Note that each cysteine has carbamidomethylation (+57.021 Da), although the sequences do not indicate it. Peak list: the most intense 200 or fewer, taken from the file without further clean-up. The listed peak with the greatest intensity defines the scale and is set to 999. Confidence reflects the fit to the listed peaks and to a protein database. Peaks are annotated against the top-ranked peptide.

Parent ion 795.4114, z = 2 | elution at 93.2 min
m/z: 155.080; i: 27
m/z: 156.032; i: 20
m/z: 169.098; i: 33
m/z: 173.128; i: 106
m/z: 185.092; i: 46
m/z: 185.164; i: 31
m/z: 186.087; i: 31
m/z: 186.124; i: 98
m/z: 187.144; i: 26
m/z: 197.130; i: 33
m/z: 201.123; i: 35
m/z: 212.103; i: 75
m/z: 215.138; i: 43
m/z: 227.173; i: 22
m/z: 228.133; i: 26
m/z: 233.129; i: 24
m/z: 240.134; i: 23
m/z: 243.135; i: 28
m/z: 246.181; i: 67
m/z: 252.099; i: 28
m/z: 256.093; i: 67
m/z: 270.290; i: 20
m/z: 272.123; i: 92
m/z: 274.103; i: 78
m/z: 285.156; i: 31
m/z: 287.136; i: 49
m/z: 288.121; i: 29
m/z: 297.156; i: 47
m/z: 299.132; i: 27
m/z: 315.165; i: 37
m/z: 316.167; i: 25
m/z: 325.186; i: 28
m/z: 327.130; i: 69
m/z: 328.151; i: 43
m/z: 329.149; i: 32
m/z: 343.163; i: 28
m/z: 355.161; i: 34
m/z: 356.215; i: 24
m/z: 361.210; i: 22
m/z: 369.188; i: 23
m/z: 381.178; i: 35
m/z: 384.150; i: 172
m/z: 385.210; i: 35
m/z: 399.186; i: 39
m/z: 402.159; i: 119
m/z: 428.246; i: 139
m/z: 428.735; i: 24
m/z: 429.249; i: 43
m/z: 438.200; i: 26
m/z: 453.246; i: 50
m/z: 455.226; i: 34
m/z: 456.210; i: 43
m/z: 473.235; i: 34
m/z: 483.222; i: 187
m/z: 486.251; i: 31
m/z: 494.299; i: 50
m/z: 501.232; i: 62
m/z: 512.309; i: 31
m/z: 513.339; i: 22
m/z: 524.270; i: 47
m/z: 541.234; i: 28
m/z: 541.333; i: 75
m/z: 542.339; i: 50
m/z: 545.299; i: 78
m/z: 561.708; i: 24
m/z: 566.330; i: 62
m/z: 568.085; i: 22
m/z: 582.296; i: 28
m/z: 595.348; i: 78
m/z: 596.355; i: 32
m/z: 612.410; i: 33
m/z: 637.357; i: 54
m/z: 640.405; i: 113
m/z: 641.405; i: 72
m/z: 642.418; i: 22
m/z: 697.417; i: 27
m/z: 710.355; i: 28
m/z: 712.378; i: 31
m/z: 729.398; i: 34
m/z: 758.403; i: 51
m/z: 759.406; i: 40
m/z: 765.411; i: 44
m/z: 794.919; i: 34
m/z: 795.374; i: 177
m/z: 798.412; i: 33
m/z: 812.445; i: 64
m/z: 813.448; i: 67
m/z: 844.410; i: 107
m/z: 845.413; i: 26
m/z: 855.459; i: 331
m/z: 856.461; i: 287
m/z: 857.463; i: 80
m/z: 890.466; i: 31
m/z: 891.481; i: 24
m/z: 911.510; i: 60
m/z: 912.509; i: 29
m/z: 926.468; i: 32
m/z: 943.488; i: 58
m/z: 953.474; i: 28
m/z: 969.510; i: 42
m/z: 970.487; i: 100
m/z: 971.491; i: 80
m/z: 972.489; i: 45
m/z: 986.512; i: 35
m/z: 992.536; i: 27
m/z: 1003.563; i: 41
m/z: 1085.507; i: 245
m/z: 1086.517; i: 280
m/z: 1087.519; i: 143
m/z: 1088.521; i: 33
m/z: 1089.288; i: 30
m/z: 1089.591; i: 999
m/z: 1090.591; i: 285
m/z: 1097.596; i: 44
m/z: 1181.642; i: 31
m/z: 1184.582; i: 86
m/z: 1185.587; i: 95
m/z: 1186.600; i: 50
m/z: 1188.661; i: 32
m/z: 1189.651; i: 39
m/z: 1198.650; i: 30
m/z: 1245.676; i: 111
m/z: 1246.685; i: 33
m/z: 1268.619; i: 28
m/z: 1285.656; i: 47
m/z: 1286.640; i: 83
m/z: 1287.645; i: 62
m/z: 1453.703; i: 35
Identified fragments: 228.133 = AGV internal, 246.181 = y2, 256.093 = b3-H2O, 274.103 = b3, 287.136 = GTAG internal, 325.186 = PNL internal, 327.130 = b4-H2O, 361.210 = y3, 384.150 = b5-H2O, 402.159 = b5, 453.246 = PNLQ internal, 473.235 = a6, 483.222 = b6-H2O, 501.232 = b6, 524.270 = y4, 545.299 = y9^2+, 566.330 = PNLQL internal, 637.357 = y5, 765.411 = y6, 953.474 = b10, 992.536 = y8, 1089.591 = y9, 1090.591 = y9 M+1, 1188.661 = y10, 1245.676 = y11, 1246.685 = y11 M+1
First choice: DGTAGVPNLQLYDVK (99%)
PTMs: none
Calculated monoisotopic mass: 1588.8097 Da
Precursor error: -0.9 ppm
Cleavages seen: 10 of 14
Measured neutral mass: 1588.808 Da
Residues the ladder does not order: D1-T3, N8-L9, V14-K15

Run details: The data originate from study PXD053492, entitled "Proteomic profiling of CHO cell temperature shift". Sample organism: Cricetulus griseus. The proteins were cleaved with trypsin. The spectra come from Orbitrap Eclipse, and fragmentation was by HCD.